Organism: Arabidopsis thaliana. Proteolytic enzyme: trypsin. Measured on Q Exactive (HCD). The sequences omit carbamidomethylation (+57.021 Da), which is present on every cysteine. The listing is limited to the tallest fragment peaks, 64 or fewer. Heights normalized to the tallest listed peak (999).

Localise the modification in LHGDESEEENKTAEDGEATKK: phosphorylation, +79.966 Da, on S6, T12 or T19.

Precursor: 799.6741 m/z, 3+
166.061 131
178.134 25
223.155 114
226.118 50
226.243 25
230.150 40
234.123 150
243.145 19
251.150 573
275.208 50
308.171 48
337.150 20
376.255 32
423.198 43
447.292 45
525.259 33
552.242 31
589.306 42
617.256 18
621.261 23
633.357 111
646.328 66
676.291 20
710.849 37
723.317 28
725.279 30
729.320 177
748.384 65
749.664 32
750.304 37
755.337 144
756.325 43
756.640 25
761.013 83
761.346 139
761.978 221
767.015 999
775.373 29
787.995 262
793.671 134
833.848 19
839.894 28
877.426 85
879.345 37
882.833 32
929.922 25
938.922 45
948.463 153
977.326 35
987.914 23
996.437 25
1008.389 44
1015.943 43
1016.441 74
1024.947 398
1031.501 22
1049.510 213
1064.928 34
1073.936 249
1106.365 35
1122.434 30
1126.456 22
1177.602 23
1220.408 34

For y11++ at 589.306, y12++ at 646.328 and y10 at 1049.510, S6 gives a match and placement on T12 gives none. Ion(s) y6 at 633.357, y9 at 948.463 and y10 at 1049.510: match for S6, no match for T19. So it is S6: LHGDES(ph)EEENKTAEDGEATKK.

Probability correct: 99%
Peak identities: 767.015 is precursor-H3PO4+++; 251.150 is b2; 1024.947 is y19-H3PO4++; 1073.936 is y19++; 761.978 is y20+++; 1049.510 is y10; 948.463 is y9; 793.671 is precursor-H2O+++; 223.155 is a2; 633.357 is y6; 877.426 is y8; 646.328 is y12++; 748.384 is y7; 275.208 is y2; 308.171 is b3; 447.292 is y4; 938.922 is y17-H3PO4++; 1008.389 is b9-H3PO4; 423.198 is b4; 589.306 is y11++; 230.150 is KT internal; 750.304 is b7-H3PO4; 879.345 is b8-H3PO4; 710.849 is y13++; 977.326 is b8; 1106.365 is b9; 1064.928 is y19-H2O++; 1220.408 is b10; 525.259 is y10++; 882.833 is b15++; 376.255 is y3; 552.242 is b5; 1122.434 is b10-H3PO4; 725.279 is b12++; 775.373 is y14++; 839.894 is y15++; 996.437 is y18-H3PO4++; 621.261 is b6-H3PO4; 1177.602 is y11; 987.914 is y17++; 1031.501 is y10-H2O; 676.291 is b12-H3PO4++; 833.848 is b15-H3PO4++; 243.145 is NK internal